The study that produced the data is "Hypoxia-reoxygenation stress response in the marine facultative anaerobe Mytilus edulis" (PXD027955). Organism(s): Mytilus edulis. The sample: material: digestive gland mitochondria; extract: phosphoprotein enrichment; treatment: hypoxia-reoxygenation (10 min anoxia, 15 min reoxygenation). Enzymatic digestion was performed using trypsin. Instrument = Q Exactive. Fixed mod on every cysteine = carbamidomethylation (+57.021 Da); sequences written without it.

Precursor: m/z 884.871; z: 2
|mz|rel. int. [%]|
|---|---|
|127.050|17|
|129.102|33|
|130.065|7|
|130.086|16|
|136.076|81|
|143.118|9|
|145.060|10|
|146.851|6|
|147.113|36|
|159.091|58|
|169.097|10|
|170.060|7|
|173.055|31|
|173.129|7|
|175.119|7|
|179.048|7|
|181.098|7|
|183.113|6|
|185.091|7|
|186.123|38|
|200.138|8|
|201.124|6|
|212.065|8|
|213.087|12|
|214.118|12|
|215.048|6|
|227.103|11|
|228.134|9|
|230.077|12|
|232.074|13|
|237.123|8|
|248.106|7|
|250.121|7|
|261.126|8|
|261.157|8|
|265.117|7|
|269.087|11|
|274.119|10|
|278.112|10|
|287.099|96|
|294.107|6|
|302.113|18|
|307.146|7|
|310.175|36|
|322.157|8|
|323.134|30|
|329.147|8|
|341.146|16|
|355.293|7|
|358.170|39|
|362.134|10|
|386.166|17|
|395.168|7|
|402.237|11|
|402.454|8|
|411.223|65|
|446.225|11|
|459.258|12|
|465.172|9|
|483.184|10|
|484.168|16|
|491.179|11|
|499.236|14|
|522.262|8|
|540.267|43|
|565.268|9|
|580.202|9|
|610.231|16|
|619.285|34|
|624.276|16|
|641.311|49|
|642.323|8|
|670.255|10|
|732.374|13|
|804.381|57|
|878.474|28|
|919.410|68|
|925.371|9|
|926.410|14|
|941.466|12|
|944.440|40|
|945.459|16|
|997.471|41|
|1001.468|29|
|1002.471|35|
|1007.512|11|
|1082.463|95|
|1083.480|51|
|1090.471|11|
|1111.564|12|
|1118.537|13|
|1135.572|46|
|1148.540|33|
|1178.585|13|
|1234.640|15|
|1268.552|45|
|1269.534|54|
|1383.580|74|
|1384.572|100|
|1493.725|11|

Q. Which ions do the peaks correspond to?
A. 147.113 [y(1)], 310.175 [y(2)], 411.223 [y(3)], 540.267 [y(4)], 641.311 [y(5)], 804.381 [y(6)], 919.410 [y(7)], 1082.463 [y(8)], 1268.552 [y(9)], 1383.580 [y(10)], 173.055 [b(2)], 287.099 [b(3)], 386.166 [b(4)], 129.102 [y(1)-H2O], 130.086 [y(1)-NH3], 522.262 [y(4)-H2O], 624.276 [y(5)-NH3], 269.087 [b(3)-H2O], 483.184 [b(5)-H2O], 484.168 [b(5)-NH3], 670.255 [b(6)-NH3], 145.060 [a(2)], 358.170 [a(4)], 186.123 [internal NV-CO], 214.118 [internal NV], 230.077 [internal DN], 237.123 [internal YT-CO], 265.117 [internal YT], 274.119 [internal DW-CO], 302.113 [internal DW], 329.147 [internal DNV], 465.172 [internal DWY], 580.202 [internal DWYD], 136.076 [immonium Y], 159.091 [immonium W], 1384.572 [y(10) M+1]

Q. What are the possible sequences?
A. GDNVDWYDYTETYK
P(correct): 99%

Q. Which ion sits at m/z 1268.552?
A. m/z 1268.552 = y(9); the last 9 residues (WYDYTETYK), charge 1+.